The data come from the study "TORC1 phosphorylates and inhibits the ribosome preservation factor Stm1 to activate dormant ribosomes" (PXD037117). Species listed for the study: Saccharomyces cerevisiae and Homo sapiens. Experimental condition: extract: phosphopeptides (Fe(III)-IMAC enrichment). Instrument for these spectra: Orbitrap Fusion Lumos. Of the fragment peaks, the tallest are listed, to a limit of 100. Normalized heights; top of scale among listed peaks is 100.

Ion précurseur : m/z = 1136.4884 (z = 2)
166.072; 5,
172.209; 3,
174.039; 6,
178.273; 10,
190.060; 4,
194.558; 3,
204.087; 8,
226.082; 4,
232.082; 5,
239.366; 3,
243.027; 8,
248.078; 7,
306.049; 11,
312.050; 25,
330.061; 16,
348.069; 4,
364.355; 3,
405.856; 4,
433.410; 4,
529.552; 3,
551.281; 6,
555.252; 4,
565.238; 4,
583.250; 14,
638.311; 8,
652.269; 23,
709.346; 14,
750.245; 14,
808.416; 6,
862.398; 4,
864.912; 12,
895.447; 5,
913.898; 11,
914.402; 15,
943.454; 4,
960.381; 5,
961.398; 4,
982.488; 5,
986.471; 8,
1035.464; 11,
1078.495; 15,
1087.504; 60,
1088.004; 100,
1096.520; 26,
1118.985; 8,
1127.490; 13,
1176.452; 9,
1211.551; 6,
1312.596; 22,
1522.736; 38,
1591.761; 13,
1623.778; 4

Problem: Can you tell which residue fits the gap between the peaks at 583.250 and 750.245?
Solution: The distance between the peaks is 166.995, which fits the residue mass of serine (S) with phosphorylation, 166.998.

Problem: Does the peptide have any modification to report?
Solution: Yes, it is modified: phosphorylation on S7.

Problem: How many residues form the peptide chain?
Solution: 22 residues in total.

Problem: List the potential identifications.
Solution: SDSGVHS[+79.9663]PITDNSSVASSTTSR 99%

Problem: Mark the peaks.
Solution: 1088.004: precursor-H3PO4 2+ isotope, 1087.504: precursor-H3PO4 2+, 1522.736: y15, 1096.520: y11, 652.269: b7-H3PO4, 1312.596: y13, 914.402: y17 2+ isotope, 709.346: y7, 750.245: b7, 583.250: b6, 1591.761: y16-H3PO4, 1127.490: precursor-H2O 2+, 864.912: y17-H3PO4 2+, 1035.464: y20 2+, 913.898: y17 2+, 1176.452: b11, 986.471: y20-H3PO4 2+, 638.311: y6, 551.281: y5, 808.416: y8, 1211.551: y12, 960.381: b9, 895.447: y9, 982.488: y10, 565.238: b6-H2O, 862.398: b9-H3PO4, 961.398: b9 isotope, 555.252: a6